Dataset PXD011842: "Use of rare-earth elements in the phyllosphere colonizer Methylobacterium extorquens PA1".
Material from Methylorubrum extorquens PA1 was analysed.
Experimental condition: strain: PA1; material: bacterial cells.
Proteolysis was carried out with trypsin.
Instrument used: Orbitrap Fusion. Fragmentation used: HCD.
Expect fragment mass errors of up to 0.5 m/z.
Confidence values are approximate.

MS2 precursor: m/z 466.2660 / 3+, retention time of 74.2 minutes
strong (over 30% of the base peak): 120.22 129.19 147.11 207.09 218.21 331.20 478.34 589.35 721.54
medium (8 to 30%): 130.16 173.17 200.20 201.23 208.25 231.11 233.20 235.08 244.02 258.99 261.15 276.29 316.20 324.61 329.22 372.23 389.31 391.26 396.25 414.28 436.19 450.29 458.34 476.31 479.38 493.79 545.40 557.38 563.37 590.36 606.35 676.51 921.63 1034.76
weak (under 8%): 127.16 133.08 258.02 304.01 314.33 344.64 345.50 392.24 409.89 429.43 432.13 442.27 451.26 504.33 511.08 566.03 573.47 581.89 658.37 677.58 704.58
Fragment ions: 147.11 -> y(1) +K, 218.21 -> y(2) +A, 331.20 -> y(3) +L, 478.34 -> y(4) +F, 606.35 -> y(5) +Q, 721.54 -> y(6) +D, 921.63 -> y(8) +SL, 1034.76 -> y(9) +L, 235.08 -> b(2) +SF, 476.31 -> b(4) +KL, 563.37 -> b(5) +S, 676.51 -> b(6) +L, 396.25 -> b(7)^2 +D, 129.19 -> y(1)-H2O, 200.20 -> y(2)-H2O, 201.23 -> y(2)-NH3, 314.33 -> y(3)-NH3, 589.35 -> y(5)-NH3, 458.34 -> b(4)-H2O, 545.40 -> b(5)-H2O, 658.37 -> b(6)-H2O, 207.09 -> a(2), 120.22 -> imm F, 479.38 -> y(4) iso1
Potential peptides:
* SFKLSLDQFLAK | 0.99
PTMs: none; Monoisotopic mass: 1395.7762 Da; Mass error: -0.0 ppm; Intensity explained: 62%; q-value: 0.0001; Neutral mass: 1395.776 Da; Stretches of unproven order: S1-F2